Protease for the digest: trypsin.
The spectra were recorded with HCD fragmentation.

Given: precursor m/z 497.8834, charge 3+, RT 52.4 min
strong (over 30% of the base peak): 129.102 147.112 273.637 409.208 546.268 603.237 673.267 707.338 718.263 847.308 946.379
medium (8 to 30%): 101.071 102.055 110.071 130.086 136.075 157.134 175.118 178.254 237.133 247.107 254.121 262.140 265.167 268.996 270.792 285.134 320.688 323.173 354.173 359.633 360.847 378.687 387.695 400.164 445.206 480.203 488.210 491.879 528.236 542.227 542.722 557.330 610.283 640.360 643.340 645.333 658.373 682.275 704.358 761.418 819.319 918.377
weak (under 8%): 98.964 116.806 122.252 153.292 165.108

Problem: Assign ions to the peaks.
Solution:
E immonium 102.055
H immonium 110.071
y_1-18 129.102
y_1-17 130.086
y_1 147.112
VH internal 237.133
y_2 262.140
y_4^2 273.637
HF internal 285.134
y_5^2 323.173
b_6^2 359.633
y_6-18^2 378.687
y_6^2 387.695
HFD internal 400.164
y_3 409.208
y_7^2 445.206
b_4 488.210
p-18^3 491.879
b_9^2 542.227
y_4 546.268
b_5 603.237
y_5 645.333
b_11^2 673.267
b_6 718.263
b_7 847.308
a_8 918.377
b_8 946.379

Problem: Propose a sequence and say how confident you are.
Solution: SREDDDEVHFDK, 0.99

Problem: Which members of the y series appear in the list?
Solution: y1, y2, y3, y4, y5, y6 and y7.

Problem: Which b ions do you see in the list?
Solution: b4, b5, b6, b7, b8, b9 and b11.

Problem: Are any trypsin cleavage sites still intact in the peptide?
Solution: After R2; 1 in total.

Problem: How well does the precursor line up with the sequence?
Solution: Computed m/z 497.8831, giving +0.7 ppm error.